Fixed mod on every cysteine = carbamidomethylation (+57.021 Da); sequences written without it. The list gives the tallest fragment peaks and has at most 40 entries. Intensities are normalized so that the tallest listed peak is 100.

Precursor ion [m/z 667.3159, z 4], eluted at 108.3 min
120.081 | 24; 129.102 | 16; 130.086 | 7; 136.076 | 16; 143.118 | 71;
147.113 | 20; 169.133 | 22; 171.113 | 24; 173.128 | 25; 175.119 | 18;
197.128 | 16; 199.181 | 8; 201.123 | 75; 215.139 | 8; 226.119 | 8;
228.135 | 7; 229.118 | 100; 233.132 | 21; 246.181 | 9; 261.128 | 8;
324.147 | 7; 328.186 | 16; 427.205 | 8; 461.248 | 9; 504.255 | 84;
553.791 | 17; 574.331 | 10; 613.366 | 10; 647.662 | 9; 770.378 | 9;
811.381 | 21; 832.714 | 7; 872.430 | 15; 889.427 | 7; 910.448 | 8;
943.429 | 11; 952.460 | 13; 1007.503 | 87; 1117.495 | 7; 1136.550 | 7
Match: AVEDINEHITDAQLEAM[+15.9949]TELHDR, tentative, 60%
Assignments: y1 175.119, y3 427.205, y6 770.378, y9 1117.495, y21(3+) 832.714, b2 171.113, a2 143.118

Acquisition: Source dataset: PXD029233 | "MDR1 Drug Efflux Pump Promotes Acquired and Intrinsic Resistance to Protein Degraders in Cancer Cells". Material from Homo sapiens was analysed. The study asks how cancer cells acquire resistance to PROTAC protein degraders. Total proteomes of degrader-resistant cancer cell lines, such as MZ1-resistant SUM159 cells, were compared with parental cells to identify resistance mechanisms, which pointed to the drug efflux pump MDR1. The sample: strain: SUM159; material: cancer cells; resistance: MZ1-resistant; extract: total proteome. The proteins underwent trypsin digestion. Fragmentation | HCD.